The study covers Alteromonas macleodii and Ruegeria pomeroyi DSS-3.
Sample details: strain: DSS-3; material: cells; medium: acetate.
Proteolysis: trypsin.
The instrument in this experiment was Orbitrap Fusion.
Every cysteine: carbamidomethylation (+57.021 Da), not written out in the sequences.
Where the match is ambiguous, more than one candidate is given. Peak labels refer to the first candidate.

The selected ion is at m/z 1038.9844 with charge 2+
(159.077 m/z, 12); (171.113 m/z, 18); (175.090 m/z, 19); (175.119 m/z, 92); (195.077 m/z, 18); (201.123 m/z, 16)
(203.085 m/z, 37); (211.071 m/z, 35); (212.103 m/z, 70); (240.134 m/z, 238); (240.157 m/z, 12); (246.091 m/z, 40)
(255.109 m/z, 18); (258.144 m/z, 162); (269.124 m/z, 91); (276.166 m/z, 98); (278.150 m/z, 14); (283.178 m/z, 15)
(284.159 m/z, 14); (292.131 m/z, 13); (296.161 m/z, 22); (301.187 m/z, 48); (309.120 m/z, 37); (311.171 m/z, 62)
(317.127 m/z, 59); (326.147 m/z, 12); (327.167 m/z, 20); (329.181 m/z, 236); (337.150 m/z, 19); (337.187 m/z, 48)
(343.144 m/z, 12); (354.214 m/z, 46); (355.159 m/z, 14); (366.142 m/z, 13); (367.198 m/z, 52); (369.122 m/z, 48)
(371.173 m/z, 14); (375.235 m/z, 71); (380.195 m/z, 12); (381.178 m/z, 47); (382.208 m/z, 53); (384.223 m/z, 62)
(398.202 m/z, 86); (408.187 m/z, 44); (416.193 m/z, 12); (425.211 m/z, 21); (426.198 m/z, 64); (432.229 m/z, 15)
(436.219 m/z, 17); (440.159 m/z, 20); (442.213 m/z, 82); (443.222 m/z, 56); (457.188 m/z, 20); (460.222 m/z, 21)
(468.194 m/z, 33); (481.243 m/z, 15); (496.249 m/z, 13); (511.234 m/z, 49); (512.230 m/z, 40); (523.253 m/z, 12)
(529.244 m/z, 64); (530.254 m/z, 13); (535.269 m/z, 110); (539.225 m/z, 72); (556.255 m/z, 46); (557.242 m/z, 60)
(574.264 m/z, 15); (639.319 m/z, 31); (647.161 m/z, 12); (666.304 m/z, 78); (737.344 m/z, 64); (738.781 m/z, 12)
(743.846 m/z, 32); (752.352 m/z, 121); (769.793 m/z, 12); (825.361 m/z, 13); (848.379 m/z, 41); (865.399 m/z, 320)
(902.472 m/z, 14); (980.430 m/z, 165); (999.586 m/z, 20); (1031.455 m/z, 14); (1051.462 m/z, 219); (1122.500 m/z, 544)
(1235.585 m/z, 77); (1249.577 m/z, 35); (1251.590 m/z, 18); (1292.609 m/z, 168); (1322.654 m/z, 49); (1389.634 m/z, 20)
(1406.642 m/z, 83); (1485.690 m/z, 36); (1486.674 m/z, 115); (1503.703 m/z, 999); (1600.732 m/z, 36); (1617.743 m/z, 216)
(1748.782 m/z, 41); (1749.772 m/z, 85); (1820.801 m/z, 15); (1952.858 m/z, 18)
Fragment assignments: y1 at 175.119 | y2 at 276.166 | y3 at 375.235 | y4 at 535.269 | y5 at 666.304 | y6 at 737.344 | y7 at 865.399 | y8 at 980.430 | y9 at 1051.462 | y10 at 1122.500 | y11 at 1235.585 | y12 at 1292.609 | y13 at 1406.642 | y14 at 1503.703 | y14^2 at 752.352 | y15 at 1617.743 | y16 at 1748.782 | b2 at 159.077 | b3 at 258.144 | b4 at 329.181 | b5 at 460.222 | b6 at 574.264 | y7-NH3 at 848.379 | y13-NH3 at 1389.634 | y14-H2O at 1485.690 | y14-NH3 at 1486.674 | y14-NH3^2 at 743.846 | y15-NH3 at 1600.732 | b3-H2O at 240.134 | b4-H2O at 311.171 | b5-H2O at 442.213 | b6-H2O at 556.255 | b6-NH3 at 557.242 | b9-NH3 at 825.361 | a4 at 301.187 | a5 at 432.229 | internal-VA at 171.113 | internal-AM-CO at 175.090 | internal-TV at 201.123 | internal-AM at 203.085 | internal-NP at 212.103 | internal-MN at 246.091 | internal-PNG at 269.124 | internal-AMN at 317.127 | internal-NPN at 326.147 | internal-MNP at 343.144 | internal-PNGI at 382.208 | internal-VAMN at 416.193 | internal-MNPN at 457.188 | y16 M+1 at 1749.772
Best hit: GTVAMNPNGIAADQAMCVTR
Reliability: 0.99
Molecular formula: C83H141N27O29S3 | Error: -0.4 ppm | Protein match: Glycine betaine/proline ABC transporter, periplasmic substrate-binding protein (SPOA0231, Q5LKZ8) | Protein positions: 96-115 | Organism: Ruegeria pomeroyi | Stretches of unproven order: G1-T2